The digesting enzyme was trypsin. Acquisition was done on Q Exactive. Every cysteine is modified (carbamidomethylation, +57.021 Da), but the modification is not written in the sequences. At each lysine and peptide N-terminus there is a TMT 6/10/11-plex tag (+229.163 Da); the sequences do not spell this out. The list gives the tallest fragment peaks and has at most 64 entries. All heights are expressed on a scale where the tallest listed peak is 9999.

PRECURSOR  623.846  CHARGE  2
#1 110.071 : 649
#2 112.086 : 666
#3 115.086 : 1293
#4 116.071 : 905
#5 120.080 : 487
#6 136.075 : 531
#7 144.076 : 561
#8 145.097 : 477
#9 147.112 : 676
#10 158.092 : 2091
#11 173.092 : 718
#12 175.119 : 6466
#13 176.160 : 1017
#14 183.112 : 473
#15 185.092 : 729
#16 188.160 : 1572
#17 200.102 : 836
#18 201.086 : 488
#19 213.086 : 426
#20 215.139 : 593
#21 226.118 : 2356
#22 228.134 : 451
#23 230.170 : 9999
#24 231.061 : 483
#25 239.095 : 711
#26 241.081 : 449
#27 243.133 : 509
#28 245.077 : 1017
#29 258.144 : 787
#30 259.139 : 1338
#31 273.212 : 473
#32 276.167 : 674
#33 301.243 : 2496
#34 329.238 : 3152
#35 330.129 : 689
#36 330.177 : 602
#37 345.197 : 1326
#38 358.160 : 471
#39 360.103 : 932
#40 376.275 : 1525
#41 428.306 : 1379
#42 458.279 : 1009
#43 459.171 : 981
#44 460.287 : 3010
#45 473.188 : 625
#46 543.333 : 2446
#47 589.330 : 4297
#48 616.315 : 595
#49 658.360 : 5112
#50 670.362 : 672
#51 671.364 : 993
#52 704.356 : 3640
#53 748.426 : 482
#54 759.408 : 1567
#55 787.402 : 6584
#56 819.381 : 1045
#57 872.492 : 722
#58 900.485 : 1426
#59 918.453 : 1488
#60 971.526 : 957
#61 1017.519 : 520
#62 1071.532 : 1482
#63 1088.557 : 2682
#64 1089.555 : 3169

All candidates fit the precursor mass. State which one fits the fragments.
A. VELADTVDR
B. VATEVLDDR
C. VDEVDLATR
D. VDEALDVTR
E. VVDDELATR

Pick E, VVDDELATR.

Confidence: near certain
Interpreted peaks: intact tag at 230.170; b5 at 787.402; y1 at 175.119; b4 at 658.360; y5 at 589.330; y6 at 704.356; b1 at 329.238; y4 at 460.287; a1 at 301.243; b3 at 543.333; y1-NH3 at 158.092; a5 at 759.408; y8 at 918.453; b6 at 900.485; b2 at 428.306; y2-NH3 at 259.139; y7 at 819.381; internal DE at 245.077; internal VDDE at 459.171; b7 at 971.526; internal DDE at 360.103; a6 at 872.492; internal AT at 173.092; internal VDD at 330.129; y2 at 276.167; immonium R-NH3 at 112.086; internal DDEL at 473.188; y3-NH3 at 330.177; internal EL-CO at 215.139; internal EL at 243.133; internal DD at 231.061; internal AT-CO at 145.097; internal DEL at 358.160